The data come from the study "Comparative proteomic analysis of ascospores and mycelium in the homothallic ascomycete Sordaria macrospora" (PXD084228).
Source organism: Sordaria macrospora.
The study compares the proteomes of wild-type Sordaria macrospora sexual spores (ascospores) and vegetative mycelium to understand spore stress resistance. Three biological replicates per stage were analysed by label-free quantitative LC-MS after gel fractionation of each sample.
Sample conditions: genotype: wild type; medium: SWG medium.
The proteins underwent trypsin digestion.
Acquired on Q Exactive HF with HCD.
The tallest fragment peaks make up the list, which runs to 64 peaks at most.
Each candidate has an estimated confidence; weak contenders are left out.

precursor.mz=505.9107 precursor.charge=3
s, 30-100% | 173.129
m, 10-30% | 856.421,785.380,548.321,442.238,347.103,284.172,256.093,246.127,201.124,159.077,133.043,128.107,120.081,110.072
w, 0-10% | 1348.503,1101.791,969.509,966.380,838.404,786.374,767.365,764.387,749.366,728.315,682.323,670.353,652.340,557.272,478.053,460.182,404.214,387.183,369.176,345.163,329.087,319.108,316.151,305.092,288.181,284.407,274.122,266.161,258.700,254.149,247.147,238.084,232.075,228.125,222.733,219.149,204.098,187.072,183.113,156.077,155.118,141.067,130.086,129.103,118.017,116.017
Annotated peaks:
- 173.129: a2
- 133.043: Imm-C(cam)
- 856.421: y8
- 347.103: internal-DAC[+57.0215]
- 246.127: internal-C[+57.0215]L-CO
- 201.124: b2
- 442.238: y4
- 159.077: internal-GT
- 110.072: Imm-H
- 284.172: y2
- 785.380: y7
- 969.509: y9
- 557.272: y5
- 670.353: y6
- 187.072: internal-DA
- 369.176: b4-H2O
- 266.161: y2-H2O
- 232.075: internal-AC[+57.0215]
- 316.151: b3
- 345.163: internal-AC[+57.0215]L
- 274.122: internal-C[+57.0215]L
- 141.067: internal-GT-H2O
- 130.086: y1-NH3
- 838.404: y8-H2O
- 767.365: y7-H2O
- 387.183: b4
- 652.340: y6-H2O
- 183.113: b2-H2O
- 129.103: y1-H2O
Candidate: SIDAC[+57.0215]LADLDGTHK, probability 0.99
Modifications: carbamidomethylation on C5
Share of listed intensity explained: 77%
Observed mass: 1514.710 Da
Order not fixed by the main ion series: S1-I2, G11-T12, H13-K14